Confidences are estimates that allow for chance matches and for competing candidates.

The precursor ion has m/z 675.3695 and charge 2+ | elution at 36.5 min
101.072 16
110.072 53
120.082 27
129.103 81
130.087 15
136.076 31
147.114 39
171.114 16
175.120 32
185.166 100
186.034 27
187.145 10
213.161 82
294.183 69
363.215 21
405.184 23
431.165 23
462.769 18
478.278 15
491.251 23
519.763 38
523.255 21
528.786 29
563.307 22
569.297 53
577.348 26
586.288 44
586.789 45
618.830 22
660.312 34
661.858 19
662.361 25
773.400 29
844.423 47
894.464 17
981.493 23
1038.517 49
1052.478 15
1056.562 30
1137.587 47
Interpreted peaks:
y(1) +K: 147.114
y(2) +F: 294.183
y(4) +ND: 523.255
y(5) +H: 660.312
y(6) +I: 773.400
y(8) +HA: 981.493
y(8)^2: 491.251
y(9) +G: 1038.517
y(9)^2: 519.763
y(10) +V: 1137.587
y(10)^2: 569.297
y(11)^2 +V: 618.830
b(2) +IV: 213.161
b(6): 577.348
b(10): 1056.562
b(10)^2: 528.786
y(1)-H2O: 129.103
y(1)-NH3: 130.087
a(2): 185.166
immonium H: 110.072
immonium F: 120.082
Candidate sequences:
1) IVVGHAIHNDFK	99%
Modified residues: none | Calculated mass: 1348.7252 Da | Error: -0.5 ppm | Matched intensity: 66% | Bond coverage: 9 of 11 | Protein match: Interferon-stimulated 20 kDa exonuclease-like 2 (ISG20L2, Q9H9L3) | Taxon: Homo sapiens | Residues whose order the peaks leave open: H5-A6, N9-D10

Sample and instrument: Derived from Homo sapiens. Experimental condition: material: bladder tissue; method: LC-MS/MS, Q Exactive HF. Protease: trypsin. Fragmentation technique: HCD.